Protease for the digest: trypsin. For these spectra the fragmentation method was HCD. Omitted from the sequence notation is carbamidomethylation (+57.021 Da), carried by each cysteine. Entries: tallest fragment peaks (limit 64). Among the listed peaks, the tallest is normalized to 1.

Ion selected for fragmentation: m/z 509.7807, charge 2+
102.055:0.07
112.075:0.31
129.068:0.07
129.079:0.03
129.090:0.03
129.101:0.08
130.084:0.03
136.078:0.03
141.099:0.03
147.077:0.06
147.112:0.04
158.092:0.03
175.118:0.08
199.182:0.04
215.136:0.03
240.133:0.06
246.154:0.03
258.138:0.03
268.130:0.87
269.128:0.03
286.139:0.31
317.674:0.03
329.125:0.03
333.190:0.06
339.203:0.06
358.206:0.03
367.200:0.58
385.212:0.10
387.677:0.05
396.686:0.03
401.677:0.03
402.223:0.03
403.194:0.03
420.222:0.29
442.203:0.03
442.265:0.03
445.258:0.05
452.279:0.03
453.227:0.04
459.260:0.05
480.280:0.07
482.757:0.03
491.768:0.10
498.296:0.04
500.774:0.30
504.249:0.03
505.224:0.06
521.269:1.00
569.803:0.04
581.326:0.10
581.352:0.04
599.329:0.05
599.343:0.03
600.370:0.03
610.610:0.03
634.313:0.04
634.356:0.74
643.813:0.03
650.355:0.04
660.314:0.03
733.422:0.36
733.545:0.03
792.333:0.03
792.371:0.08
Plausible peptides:
1. EK(fo)VLTSSAR (60%)
2. (fo)-EKVLTSSAR (25%)
These differ only in where the modification sits.
Matched peaks, taking the likeliest candidate: y1 +R (175.118), y2 +A (246.154), y3 +S (333.190), y4 +S (420.222), y5 +T (521.269), y6 +L (634.356), y6^2 (317.674), y7 +V (733.422), y8^2 +K(fo) (445.258), b2 +EK(fo) (286.139), b3 +V (385.212), b4 +L (498.296), b5 +T (599.343), y1-NH3 (158.092), y4-NH3 (403.194), y5-NH3 (504.249), y7-H2O^2 (358.206), b2-H2O (268.130), b3-H2O (367.200), b4-H2O (480.280), b5-H2O (581.326), a1 (102.055), prec-H2O^2 (500.774)